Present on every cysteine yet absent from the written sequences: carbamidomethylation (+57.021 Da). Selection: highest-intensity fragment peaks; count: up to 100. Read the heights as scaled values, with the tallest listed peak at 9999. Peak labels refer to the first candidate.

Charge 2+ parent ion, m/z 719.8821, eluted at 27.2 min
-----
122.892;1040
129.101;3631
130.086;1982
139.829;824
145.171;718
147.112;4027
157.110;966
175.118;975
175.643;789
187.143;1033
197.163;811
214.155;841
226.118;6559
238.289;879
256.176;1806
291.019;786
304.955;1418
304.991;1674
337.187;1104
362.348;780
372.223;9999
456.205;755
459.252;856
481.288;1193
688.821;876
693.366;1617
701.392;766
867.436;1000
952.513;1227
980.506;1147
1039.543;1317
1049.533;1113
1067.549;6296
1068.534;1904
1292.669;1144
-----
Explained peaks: y1 +K 147.112, y3 +PQ 372.223, y4 +S 459.252, b2 +RV 256.176, b5 +PGA 481.288, b7 +PD 693.366, b9 +SS 867.436, b10 +L 980.506, b11 +S 1067.549, b13 +PQ 1292.669, y1-H2O 129.101, y1-NH3 130.086, y11-H2O 1068.534, b11-H2O 1049.533, a10 952.513, int(PQ) 226.118
Likeliest peptide: RVPGAPDSSLSPQK
P(correct): 0.99
PTMs: none; Elemental formula: C61H103N19O21; Share of listed intensity explained: 71%; Bonds covered: 7 of 13; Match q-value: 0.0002; Taxon: Mus musculus; Neutral mass: 1437.750 Da

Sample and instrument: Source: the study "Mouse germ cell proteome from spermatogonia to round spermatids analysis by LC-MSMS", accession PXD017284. Organism: Mus musculus. Sample details: material: male germ cells; fraction: fraction 3. Digest: trypsin. Acquired on Q Exactive HF with HCD.